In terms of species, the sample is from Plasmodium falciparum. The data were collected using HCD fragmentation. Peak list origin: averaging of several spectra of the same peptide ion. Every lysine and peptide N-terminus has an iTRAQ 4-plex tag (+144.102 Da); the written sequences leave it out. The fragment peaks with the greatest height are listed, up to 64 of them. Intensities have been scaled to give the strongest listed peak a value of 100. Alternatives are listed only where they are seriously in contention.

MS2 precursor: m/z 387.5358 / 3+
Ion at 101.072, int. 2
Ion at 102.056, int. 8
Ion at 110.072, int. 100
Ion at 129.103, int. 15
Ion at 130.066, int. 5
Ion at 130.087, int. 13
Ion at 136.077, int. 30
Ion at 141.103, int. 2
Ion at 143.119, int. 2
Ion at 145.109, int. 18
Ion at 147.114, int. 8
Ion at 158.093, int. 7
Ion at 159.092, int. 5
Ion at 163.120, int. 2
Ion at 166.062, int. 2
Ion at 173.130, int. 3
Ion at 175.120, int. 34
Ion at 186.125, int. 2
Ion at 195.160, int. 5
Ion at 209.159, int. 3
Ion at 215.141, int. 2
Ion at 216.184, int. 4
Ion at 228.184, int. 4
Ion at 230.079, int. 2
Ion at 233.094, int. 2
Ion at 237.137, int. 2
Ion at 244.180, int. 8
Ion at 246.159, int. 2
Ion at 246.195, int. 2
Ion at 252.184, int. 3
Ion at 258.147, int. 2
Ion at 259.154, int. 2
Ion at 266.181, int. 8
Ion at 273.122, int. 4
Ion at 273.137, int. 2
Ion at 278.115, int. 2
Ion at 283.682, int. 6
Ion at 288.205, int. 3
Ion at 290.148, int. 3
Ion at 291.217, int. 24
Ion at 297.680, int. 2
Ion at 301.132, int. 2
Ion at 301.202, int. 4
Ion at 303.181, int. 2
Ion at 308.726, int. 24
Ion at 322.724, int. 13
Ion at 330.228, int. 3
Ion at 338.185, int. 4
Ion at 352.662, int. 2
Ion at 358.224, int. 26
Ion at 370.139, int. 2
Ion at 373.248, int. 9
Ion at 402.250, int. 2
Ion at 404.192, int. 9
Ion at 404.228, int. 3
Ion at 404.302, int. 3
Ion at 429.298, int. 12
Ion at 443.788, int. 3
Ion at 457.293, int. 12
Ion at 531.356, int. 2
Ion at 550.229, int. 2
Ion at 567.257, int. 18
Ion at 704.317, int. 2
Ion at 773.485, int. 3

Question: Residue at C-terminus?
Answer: R = arginine.

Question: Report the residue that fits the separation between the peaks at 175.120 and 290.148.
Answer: The residue mass of aspartate (D) is 115.027, which matches the gap of 115.028.

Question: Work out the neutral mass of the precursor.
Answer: 1159.586 Da, which is the difference m/z − 1.00728 multiplied by 3.

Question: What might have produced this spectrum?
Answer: VNVHYNDR
Assignment confidence: almost certain

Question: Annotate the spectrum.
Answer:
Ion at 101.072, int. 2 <n/a>
Ion at 102.056, int. 8 <n/a>
Ion at 110.072, int. 100 <H immonium>
Ion at 129.103, int. 15 <n/a>
Ion at 130.066, int. 5 <n/a>
Ion at 130.087, int. 13 <n/a>
Ion at 136.077, int. 30 <Y immonium>
Ion at 141.103, int. 2 <n/a>
Ion at 143.119, int. 2 <n/a>
Ion at 145.109, int. 18 <tag ion>
Ion at 147.114, int. 8 <n/a>
Ion at 158.093, int. 7 <y1-NH3>
Ion at 159.092, int. 5 <n/a>
Ion at 163.120, int. 2 <n/a>
Ion at 166.062, int. 2 <n/a>
Ion at 173.130, int. 3 <n/a>
Ion at 175.120, int. 34 <y1>
Ion at 186.125, int. 2 <n/a>
Ion at 195.160, int. 5 <n/a>
Ion at 209.159, int. 3 <n/a>
Ion at 215.141, int. 2 <n/a>
Ion at 216.184, int. 4 <a1>
Ion at 228.184, int. 4 <n/a>
Ion at 230.079, int. 2 <int(ND)>
Ion at 233.094, int. 2 <n/a>
Ion at 237.137, int. 2 <int(VH)>
Ion at 244.180, int. 8 <b1>
Ion at 246.159, int. 2 <n/a>
Ion at 246.195, int. 2 <n/a>
Ion at 252.184, int. 3 <n/a>
Ion at 258.147, int. 2 <n/a>
Ion at 259.154, int. 2 <n/a>
Ion at 266.181, int. 8 <n/a>
Ion at 273.122, int. 4 <y2-NH3>
Ion at 273.137, int. 2 <int(HY-CO)>
Ion at 278.115, int. 2 <int(YN)>
Ion at 283.682, int. 6 <n/a>
Ion at 288.205, int. 3 <n/a>
Ion at 290.148, int. 3 <y2>
Ion at 291.217, int. 24 <n/a>
Ion at 297.680, int. 2 <b4^2+>
Ion at 301.132, int. 2 <int(HY)>
Ion at 301.202, int. 4 <n/a>
Ion at 303.181, int. 2 <n/a>
Ion at 308.726, int. 24 <n/a>
Ion at 322.724, int. 13 <n/a>
Ion at 330.228, int. 3 <a2>
Ion at 338.185, int. 4 <n/a>
Ion at 352.662, int. 2 <y5^2+>
Ion at 358.224, int. 26 <b2>
Ion at 370.139, int. 2 <n/a>
Ion at 373.248, int. 9 <n/a>
Ion at 402.250, int. 2 <n/a>
Ion at 404.192, int. 9 <y3>
Ion at 404.228, int. 3 <n/a>
Ion at 404.302, int. 3 <n/a>
Ion at 429.298, int. 12 <a3>
Ion at 443.788, int. 3 <n/a>
Ion at 457.293, int. 12 <b3>
Ion at 531.356, int. 2 <n/a>
Ion at 550.229, int. 2 <y4-NH3>
Ion at 567.257, int. 18 <y4>
Ion at 704.317, int. 2 <y5>
Ion at 773.485, int. 3 <n/a>

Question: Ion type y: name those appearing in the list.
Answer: y1, y2, y3, y4 and y5.

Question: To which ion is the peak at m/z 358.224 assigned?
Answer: At m/z 358.224 the ion is b2, which denotes the first 2 residues (VN), charge 1+.

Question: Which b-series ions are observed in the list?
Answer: b1, b2, b3 and b4.